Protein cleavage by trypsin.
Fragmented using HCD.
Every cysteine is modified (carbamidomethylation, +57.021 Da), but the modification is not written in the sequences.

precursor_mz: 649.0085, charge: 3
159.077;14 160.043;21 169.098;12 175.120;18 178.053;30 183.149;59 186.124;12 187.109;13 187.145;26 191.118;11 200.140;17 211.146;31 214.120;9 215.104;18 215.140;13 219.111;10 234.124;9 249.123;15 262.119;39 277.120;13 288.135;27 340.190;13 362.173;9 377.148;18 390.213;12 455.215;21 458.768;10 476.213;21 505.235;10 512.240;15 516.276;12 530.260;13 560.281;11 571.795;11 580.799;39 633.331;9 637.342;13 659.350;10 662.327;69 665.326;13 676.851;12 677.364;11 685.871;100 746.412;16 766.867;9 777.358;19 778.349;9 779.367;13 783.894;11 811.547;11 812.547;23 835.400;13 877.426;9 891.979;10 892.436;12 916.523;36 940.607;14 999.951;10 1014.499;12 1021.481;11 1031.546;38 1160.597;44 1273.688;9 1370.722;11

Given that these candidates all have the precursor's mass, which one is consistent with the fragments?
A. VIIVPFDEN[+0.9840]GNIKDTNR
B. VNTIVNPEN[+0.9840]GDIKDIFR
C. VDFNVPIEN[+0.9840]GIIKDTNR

Option C: VDFNVPIEN[+0.9840]GIIKDTNR.

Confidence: almost certain, 99%
Explained peaks: [(685.871, "y12++"), (183.149, "internal PI-CO"), (1160.597, "y10+"), (580.799, "y10++"), (262.119, "internal FN"), (1031.546, "y9+"), (916.523, "y8+"), (211.146, "internal PI"), (476.213, "b4+"), (455.215, "internal PIEN[+0.9840]"), (377.148, "internal DFN"), (175.120, "y1+"), (215.104, "b2+"), (746.412, "y6+"), (512.240, "internal PIEN[+0.9840]G"), (187.109, "a2+"), (637.342, "y11++"), (340.190, "internal PIE"), (676.851, "y12-H2O++"), (516.276, "y9++"), (186.124, "internal NV-CO"), (390.213, "y3+"), (571.795, "y10-H2O++"), (677.364, "y12-NH3++"), (783.894, "y14-NH3++"), (1370.722, "y12+"), (505.235, "y4+"), (458.768, "y8++"), (877.426, "b16-NH3++"), (633.331, "y5+"), (1273.688, "y11+"), (214.120, "internal NV"), (234.124, "internal FN-CO"), (362.173, "b3+")]